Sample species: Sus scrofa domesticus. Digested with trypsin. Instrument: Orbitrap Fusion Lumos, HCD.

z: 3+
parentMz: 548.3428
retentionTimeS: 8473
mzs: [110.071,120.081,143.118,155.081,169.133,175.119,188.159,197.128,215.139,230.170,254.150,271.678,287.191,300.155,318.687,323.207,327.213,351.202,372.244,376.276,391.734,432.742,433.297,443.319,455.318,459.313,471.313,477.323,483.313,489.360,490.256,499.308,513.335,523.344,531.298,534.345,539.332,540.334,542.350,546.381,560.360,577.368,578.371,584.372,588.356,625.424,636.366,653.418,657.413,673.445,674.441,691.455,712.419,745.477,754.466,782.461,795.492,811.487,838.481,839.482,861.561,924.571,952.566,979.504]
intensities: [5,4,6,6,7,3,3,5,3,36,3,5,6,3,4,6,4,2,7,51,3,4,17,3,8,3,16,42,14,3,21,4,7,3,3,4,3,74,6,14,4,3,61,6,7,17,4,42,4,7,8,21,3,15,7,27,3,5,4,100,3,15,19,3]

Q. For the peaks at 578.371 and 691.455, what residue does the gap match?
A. It works out to 113.084, which fits leucine or isoleucine (L/I) (residue mass 113.084).

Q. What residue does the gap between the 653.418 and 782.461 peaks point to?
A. Delta = 129.043; match: glutamate (E) (residue mass 129.043).

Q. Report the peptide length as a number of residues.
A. The peptide has 12 residues.

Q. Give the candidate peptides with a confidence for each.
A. (+229.16)-GPVGLEGLLTTK(+229.16)
Reliability: secure, 99%
Other possibilities: none found

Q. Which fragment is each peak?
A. y1 +K(+229.16) at 376.28 | y2 +T at 477.32 | y3 +T at 578.37 | y4 +L at 691.46 | y6 +GL at 861.56 | b1 +(+229.16)-G at 287.19 | b3 +PV at 483.31 | b4 +G at 540.33 | b5 +L at 653.42 | b6 +E at 782.46 | b7 +G at 839.48 | b8 +L at 952.57 | y2-18 at 459.31 | y3-18 at 560.36 | y4-18 at 673.45 | a3 at 455.32 | a5 at 625.42 | a6 at 754.47 | a7 at 811.49 | a8 at 924.57 | int PV-28 at 169.13 | int PV at 197.13 | int LT at 215.14 | int PVG at 254.15 | int GLE at 300.16 | whole tag at 230.17

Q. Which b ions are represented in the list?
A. b1, b3, b4, b5, b6, b7 and b8.

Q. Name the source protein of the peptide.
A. Delta-1-pyrroline-5-carboxylate synthase (ALDH18A1, A0A8D1GXF7), residues 785 to 796.

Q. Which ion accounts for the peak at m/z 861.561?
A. The ion observed at m/z 861.561 is y6. It represents the last 6 residues (GLLTTK), charge 1+.

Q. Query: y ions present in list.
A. y1, y2, y3, y4 and y6.